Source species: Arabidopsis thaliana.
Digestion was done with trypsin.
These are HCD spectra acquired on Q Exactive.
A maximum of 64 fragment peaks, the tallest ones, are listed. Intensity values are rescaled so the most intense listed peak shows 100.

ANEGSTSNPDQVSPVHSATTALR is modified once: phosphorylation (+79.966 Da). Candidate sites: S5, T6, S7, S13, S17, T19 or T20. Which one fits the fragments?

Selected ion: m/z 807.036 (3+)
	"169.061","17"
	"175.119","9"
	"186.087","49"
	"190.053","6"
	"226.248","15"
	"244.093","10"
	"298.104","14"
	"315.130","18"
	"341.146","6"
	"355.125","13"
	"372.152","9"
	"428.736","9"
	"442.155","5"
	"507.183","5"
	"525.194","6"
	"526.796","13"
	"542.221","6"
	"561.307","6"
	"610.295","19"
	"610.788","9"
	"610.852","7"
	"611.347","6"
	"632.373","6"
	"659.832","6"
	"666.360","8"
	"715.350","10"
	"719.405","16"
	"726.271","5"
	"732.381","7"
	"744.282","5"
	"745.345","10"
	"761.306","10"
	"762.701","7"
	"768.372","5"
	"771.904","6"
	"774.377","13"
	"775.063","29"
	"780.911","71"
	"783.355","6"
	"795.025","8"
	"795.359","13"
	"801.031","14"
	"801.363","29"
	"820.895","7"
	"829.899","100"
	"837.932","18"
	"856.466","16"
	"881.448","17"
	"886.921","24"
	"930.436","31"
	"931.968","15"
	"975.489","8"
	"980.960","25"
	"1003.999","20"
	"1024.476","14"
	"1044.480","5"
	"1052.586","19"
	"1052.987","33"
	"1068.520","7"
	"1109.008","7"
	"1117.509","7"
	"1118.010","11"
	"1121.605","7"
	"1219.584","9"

The modification sits at S13, so the peptide is ANEGSTSNPDQVS[+79.9663]PVHSATTALR. For y7 at 719.405, y8 at 856.466 and y10 at 1052.586, S13 gives a match and placement on S17 gives none. ion(s): y11(2+) at 610.295, y15(2+) at 829.899 and y16(2+) at 886.921 | fits: S13 | does not fit: S7. y7 at 719.405, y8 at 856.466 and y10 at 1052.586 can be matched with the modification on S13, but not with it on T19.

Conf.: secure, 99%
Ions assigned: b2-NH3 169.061 | y1 175.119 | b2 186.087 | internal-NE 244.093 | b3-NH3 298.104 | b3 315.130 | internal-PDQ 341.146 | b4-NH3 355.125 | b4 372.152 | y8(2+) 428.736 | b5-NH3 442.155 | y10(2+) 526.796 | b6-H2O 542.221 | y11-H3PO4(2+) 561.307 | y11(2+) 610.295 | y6 632.373 | y12(2+) 659.832 | y13-NH3(2+) 715.350 | y7 719.405 | y14-H3PO4(2+) 732.381 | b8-NH3 744.282 | y21(3+) 745.345 | b8 761.306 | parent-H3PO4(3+) 774.377 | y15-H3PO4(2+) 780.911 | y22(3+) 783.355 | parent-H2O(3+) 801.031 | parent-NH3(3+) 801.363 | y15-H2O(2+) 820.895 | y15(2+) 829.899 | y16-H3PO4(2+) 837.932 | y8 856.466 | y17-H3PO4(2+) 881.448 | y16(2+) 886.921 | y17(2+) 930.436 | y18-H3PO4(2+) 931.968 | y19-H3PO4(2+) 975.489 | y18(2+) 980.960 | y20-H3PO4(2+) 1003.999 | y19(2+) 1024.476 | y20-NH3(2+) 1044.480 | y10 1052.586 | y20(2+) 1052.987 | y21-H3PO4(2+) 1068.520 | y21(2+) 1117.509 | y21(2+) 13C 1118.010 | y11-H3PO4 1121.605 | y11 1219.584